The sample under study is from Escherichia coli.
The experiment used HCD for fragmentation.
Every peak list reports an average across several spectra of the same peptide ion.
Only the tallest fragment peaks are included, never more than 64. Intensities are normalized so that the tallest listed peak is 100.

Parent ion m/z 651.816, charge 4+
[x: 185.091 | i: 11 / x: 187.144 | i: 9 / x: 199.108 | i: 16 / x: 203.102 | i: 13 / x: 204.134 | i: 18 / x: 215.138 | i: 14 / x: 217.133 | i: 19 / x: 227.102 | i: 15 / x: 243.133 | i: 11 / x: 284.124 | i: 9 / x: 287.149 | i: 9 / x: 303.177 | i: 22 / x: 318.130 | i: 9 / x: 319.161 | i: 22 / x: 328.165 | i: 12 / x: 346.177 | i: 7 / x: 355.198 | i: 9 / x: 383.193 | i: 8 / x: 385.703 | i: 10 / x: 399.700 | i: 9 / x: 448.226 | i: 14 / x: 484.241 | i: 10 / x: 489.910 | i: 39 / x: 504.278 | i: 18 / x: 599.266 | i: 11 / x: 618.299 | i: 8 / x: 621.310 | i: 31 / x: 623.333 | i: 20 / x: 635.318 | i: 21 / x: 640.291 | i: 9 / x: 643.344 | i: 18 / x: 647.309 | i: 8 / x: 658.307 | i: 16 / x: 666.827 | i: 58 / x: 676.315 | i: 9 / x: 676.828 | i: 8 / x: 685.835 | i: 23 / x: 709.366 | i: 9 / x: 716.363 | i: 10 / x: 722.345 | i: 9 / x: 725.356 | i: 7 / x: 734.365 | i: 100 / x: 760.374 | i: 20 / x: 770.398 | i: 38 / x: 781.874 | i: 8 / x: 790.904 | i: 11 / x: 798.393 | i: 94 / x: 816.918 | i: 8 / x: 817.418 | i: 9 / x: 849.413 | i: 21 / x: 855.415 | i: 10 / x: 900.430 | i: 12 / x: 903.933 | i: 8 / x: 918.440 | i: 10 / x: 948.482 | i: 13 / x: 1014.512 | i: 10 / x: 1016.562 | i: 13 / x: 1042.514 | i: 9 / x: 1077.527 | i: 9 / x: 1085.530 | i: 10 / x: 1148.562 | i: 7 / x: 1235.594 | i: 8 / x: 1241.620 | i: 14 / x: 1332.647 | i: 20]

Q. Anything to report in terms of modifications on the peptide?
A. Yes, specifically deamidation on N21.

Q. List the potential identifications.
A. FRPSYFPFTEPSAEVDVMGKN[Deamidated]GK
Probability correct: 99%

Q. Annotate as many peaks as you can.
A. 185.091 is int(PS), 199.108 is int(EP-CO), 204.134 is y2, 227.102 is int(EP), 287.149 is b2-NH3, 319.161 is y3, 328.165 is int(PFT-H2O), 346.177 is int(PFT), 399.700 is b6++, 448.226 is b7++, 484.241 is int(PSAEV), 504.278 is y5, 599.266 is int(PSAEVD), 618.299 is y12++, 635.318 is y6, 647.309 is precursor-H2O++++, 658.307 is y13-NH3++, 666.827 is y13++, 722.345 is y14-H2O++, 770.398 is a6, 781.874 is y15++, 798.393 is b6, 849.413 is y8, 903.933 is y17++, 948.482 is y9, 1014.512 is a8, 1042.514 is b8, 1077.527 is y10, 1148.562 is y11, 1235.594 is y12, 1332.647 is y13

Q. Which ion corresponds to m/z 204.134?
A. What appears at m/z 204.134 is y2, namely the last 2 residues (GK), charge 1+.

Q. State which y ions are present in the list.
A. y2, y3, y5, y6, y8, y9, y10, y11, y12, y13, y15 and y17.

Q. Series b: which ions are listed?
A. b6, b7 and b8.

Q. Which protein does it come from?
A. Phenylalanine--tRNA ligase alpha subunit (pheS, P08312), residues 243 to 265.